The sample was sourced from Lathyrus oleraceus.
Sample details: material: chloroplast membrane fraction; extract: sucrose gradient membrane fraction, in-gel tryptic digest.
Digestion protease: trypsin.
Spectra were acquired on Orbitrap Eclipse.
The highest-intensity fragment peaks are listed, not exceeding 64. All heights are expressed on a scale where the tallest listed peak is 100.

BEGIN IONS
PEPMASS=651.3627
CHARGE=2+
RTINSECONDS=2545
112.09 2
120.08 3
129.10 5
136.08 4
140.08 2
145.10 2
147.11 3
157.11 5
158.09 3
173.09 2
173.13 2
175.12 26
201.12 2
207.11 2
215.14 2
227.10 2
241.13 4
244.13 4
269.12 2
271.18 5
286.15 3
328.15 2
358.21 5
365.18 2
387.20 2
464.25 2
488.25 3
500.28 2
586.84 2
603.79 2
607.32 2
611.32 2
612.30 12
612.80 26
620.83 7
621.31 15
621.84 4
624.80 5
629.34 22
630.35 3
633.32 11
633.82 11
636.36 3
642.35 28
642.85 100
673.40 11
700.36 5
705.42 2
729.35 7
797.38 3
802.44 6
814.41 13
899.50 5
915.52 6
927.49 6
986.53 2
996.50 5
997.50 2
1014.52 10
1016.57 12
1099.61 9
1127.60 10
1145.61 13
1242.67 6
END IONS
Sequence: RETIEANLSLR 99%
Formula: C54H96N18O19
Calculated monoisotopic mass: 1300.7099 Da
Bond coverage: 10 of 10
Neutral mass: 1300.711 Da
Stretches of unproven order: none
Assigned peaks: 112.09 -> Imm-R-NH3, 157.11 -> y1-H2O, 158.09 -> y1-NH3, 173.13 -> int LS-CO, 175.12 -> y1, 201.12 -> int LS, 215.14 -> int TI, 269.12 -> b2-NH3, 271.18 -> y2-NH3, 286.15 -> b2, 358.21 -> y3-NH3, 387.20 -> b3, 464.25 -> b8²⁺, 500.28 -> b4, 612.30 -> b5-NH3, 642.35 -> p-H2O²⁺, 642.85 -> p-NH3²⁺, 673.40 -> y6, 700.36 -> b6, 797.38 -> b7-NH3, 802.44 -> y7, 814.41 -> b7, 899.50 -> a8, 915.52 -> y8, 927.49 -> b8, 986.53 -> a9, 996.50 -> b9-H2O, 997.50 -> b9-NH3, 1014.52 -> b9, 1016.57 -> y9, 1099.61 -> a10, 1127.60 -> b10, 1145.61 -> y10